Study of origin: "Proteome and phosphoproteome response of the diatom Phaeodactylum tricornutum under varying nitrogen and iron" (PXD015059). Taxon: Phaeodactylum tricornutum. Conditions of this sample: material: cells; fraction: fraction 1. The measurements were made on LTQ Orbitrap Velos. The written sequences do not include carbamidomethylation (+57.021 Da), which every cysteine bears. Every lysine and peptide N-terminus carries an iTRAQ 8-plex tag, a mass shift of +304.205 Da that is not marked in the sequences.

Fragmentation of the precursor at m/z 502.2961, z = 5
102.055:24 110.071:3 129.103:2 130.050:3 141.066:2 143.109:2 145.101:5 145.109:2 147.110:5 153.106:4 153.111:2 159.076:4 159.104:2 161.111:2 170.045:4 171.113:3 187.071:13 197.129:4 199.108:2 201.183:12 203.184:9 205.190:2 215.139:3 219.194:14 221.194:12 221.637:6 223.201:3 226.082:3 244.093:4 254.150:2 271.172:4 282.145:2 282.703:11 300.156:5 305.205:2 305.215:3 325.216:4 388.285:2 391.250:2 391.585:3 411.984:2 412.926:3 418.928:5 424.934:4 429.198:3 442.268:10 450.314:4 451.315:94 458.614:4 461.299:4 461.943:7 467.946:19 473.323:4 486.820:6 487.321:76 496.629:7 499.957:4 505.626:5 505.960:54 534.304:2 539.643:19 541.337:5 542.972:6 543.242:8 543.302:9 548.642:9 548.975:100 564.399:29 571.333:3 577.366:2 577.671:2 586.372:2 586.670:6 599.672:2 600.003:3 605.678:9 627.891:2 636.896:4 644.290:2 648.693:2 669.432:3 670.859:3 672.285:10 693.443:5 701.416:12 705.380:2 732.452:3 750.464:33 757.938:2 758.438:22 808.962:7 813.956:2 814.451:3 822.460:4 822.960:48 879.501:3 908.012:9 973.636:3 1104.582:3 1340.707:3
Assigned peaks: 451.315 = y1 +K, 564.399 = y2 +I, 282.703 = y2++, 693.443 = y3 +E, 750.464 = y4 +G, 442.268 = b1 +H, 221.637 = b1++, 541.337 = b2 +V, 271.172 = b2++, 973.636 = b3 +K, 487.321 = b3++, 325.216 = b3+++, 586.372 = b5++ +PT, 391.250 = b5+++, 636.896 = b6++ +T, 424.934 = b6+++, 701.416 = b7++ +E, 467.946 = b7+++, 758.438 = b8++ +N, 505.960 = b8+++, 822.960 = b9++ +E, 548.975 = b9+++, 879.501 = b10++ +I, 586.670 = b10+++, 908.012 = b11++ +G, 605.678 = b11+++, 648.693 = b12+++ +E, 732.452 = y4-H2O, 577.366 = b5-H2O++, 627.891 = b6-H2O++, 813.956 = b9-H2O++, 814.451 = b9-NH3++, 159.076 = internal GE-CO, 171.113 = internal IG, 187.071 = internal GE, 199.108 = internal PT, 226.082 = internal EN-H2O, 244.093 = internal EN, 282.145 = internal PTT-H2O, 300.156 = internal PTT, 429.198 = internal PTTE, 543.242 = internal PTTEN, 672.285 = internal PTTENE, 102.055 = imm E, 110.071 = imm H, 305.215 = tag ion, 391.585 = b5+++ isotope
Suggested sequence: HVKPTTENEIGEIK (99%)
Elemental formula: C90[13C]21H187N28[15N]3O33 | Calculated monoisotopic mass: 2506.4523 Da | Mass error: -3.3 ppm | Intensity explained: 74% | Order not shown by the fragments: P4-T5